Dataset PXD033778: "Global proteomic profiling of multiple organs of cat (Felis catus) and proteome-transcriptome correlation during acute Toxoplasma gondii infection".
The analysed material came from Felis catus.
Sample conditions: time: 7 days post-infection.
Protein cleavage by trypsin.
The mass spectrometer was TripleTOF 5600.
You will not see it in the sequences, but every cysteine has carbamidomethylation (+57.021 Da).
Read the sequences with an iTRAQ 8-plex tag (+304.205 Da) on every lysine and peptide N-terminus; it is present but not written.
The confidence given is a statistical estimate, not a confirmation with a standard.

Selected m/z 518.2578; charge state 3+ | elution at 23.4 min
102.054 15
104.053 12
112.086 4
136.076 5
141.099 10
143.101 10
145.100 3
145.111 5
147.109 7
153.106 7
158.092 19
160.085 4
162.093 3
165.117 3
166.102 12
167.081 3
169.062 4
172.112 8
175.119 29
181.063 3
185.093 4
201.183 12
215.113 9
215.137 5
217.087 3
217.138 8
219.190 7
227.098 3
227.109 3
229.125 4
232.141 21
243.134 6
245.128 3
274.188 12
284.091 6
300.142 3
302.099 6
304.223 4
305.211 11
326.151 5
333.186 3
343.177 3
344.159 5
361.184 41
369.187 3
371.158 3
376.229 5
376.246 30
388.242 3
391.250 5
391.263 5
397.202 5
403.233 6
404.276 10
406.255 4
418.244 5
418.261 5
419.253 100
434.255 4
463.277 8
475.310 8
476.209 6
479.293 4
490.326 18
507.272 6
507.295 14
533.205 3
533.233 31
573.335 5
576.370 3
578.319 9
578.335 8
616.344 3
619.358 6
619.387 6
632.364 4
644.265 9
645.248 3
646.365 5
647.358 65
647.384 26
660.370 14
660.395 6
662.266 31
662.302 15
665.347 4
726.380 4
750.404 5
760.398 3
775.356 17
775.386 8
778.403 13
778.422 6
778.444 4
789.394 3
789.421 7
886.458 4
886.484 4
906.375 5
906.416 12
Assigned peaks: 175.119 (y1), 232.141 (y2), 361.184 (y3), 476.209 (y4), 533.233 (y5), 662.266 (y6), 775.356 (y7), 906.416 (y8), 419.253 (b1), 647.358 (b3), 778.403 (b4), 158.092 (y1-NH3), 215.113 (y2-NH3), 343.177 (y3-H2O), 344.159 (y3-NH3), 644.265 (y6-H2O), 645.248 (y6-NH3), 760.398 (b4-H2O), 391.263 (a1), 490.326 (a2), 215.137 (int(LE-CO)), 243.134 (int(LE)), 302.099 (int(EGD)), 102.054 (Imm-E), 104.053 (Imm-M), 112.086 (Imm-R-NH3), 305.211 (tag ion)
Possible sequences:
1. NVEMLEGDEGR (99%)
Modified residues: only the fixed ones; Calculated monoisotopic mass: 1551.7506 Da; Backbone bonds with an ion: 9 of 10; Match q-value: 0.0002; Protein: hexokinase (HK1, A0ABI7Y7U3); Residues whose order the peaks leave open: V2-E3